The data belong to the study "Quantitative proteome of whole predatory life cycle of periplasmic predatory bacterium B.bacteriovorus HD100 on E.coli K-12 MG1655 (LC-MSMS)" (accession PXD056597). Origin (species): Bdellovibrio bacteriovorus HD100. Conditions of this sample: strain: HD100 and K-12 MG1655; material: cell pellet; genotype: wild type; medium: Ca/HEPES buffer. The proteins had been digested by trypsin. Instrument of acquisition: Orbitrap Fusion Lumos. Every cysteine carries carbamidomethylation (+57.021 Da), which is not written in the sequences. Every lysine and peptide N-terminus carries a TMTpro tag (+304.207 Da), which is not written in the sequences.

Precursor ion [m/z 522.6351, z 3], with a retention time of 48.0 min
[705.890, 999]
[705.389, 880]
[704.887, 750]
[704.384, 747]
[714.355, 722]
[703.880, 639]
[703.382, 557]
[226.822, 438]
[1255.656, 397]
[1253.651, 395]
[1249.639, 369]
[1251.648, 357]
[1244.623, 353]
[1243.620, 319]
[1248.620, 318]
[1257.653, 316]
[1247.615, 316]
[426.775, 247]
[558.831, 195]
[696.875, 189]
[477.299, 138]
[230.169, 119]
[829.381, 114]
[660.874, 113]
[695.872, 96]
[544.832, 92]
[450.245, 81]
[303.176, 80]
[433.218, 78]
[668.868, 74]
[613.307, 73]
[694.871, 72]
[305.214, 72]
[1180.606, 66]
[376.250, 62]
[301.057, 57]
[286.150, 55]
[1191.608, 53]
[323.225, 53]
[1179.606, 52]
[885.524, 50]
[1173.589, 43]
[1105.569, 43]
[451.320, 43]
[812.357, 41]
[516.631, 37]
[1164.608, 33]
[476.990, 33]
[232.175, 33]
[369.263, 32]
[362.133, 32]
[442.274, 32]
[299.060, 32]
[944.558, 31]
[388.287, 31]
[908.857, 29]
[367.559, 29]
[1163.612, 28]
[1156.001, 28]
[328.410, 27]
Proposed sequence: KDTYFGAR
Probability correct: 0.99
Chemical formula: C59[13C]14H114N14[15N]4O19
Cleavages seen: 6 of 7
Protein match: Uncharacterized protein (Bd2162, Q6ML58)
Protein's organism: Bdellovibrio bacteriovorus
Neutral mass: 1564.883 Da
Order taken from the database: A7-R8
Ion assignments: y3-NH3 (286.150) | y3 (303.176) | cleaved tag (305.214) | b1²⁺ (369.263) | b2²⁺ (426.775) | y4-NH3 (433.218) | y4 (450.245) | b3²⁺ (477.299) | prec-H2O³⁺ (516.631) | b4²⁺ (558.831) | y5 (613.307) | b6²⁺ (660.874) | y6 (714.355) | y7-NH3 (812.357) | y7 (829.381)